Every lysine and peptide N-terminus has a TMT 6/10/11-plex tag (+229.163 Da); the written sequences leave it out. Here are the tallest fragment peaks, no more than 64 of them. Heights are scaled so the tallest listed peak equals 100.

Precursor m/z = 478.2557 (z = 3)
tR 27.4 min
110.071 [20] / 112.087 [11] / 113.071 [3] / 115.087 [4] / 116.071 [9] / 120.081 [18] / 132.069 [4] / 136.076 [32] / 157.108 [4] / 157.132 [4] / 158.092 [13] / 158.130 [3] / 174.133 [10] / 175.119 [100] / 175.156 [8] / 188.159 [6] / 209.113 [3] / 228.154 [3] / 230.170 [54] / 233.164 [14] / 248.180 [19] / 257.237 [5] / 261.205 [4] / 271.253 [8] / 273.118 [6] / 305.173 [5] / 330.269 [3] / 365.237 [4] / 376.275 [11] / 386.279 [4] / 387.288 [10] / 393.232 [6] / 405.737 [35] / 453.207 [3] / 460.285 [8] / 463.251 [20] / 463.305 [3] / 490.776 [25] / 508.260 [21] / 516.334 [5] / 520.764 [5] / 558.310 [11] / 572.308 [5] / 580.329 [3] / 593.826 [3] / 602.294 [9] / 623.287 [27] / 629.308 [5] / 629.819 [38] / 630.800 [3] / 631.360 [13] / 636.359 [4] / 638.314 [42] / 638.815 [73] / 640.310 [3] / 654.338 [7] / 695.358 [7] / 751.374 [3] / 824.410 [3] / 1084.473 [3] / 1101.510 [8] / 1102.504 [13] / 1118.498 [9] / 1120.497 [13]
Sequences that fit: {"YDDKYDR": 0.99}
Precursor error: +3.7 ppm
Matched intensity: 49%
Backbone bonds with an ion: 6 of 6
Observed mass: 1431.745 Da
Matched peaks:
110.071 [20] none / 112.087 [11] immonium R-NH3 / 113.071 [3] none / 115.087 [4] none / 116.071 [9] none / 120.081 [18] none / 132.069 [4] none / 136.076 [32] immonium Y / 157.108 [4] y1-H2O / 157.132 [4] none / 158.092 [13] y1-NH3 / 158.130 [3] none / 174.133 [10] none / 175.119 [100] y1 / 175.156 [8] none / 188.159 [6] none / 209.113 [3] none / 228.154 [3] none / 230.170 [54] tag ion / 233.164 [14] none / 248.180 [19] none / 257.237 [5] none / 261.205 [4] none / 271.253 [8] none / 273.118 [6] y2-NH3 / 305.173 [5] none / 330.269 [3] none / 365.237 [4] a1 / 376.275 [11] none / 386.279 [4] none / 387.288 [10] none / 393.232 [6] b1 / 405.737 [35] y4++ / 453.207 [3] y3 / 460.285 [8] none / 463.251 [20] y5++ / 463.305 [3] none / 490.776 [25] b4++ / 508.260 [21] b2 / 516.334 [5] none / 520.764 [5] y6++ / 558.310 [11] none / 572.308 [5] b5++ / 580.329 [3] none / 593.826 [3] none / 602.294 [9] none / 623.287 [27] b3 / 629.308 [5] none / 629.819 [38] b6++ / 630.800 [3] none / 631.360 [13] none / 636.359 [4] internal DKY / 638.314 [42] none / 638.815 [73] none / 640.310 [3] none / 654.338 [7] none / 695.358 [7] none / 751.374 [3] none / 824.410 [3] none / 1084.473 [3] none / 1101.510 [8] none / 1102.504 [13] none / 1118.498 [9] none / 1120.497 [13] none

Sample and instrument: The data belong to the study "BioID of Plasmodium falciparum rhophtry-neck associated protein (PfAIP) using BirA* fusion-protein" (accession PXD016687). Taxonomy: Plasmodium falciparum. For digestion, trypsin was used.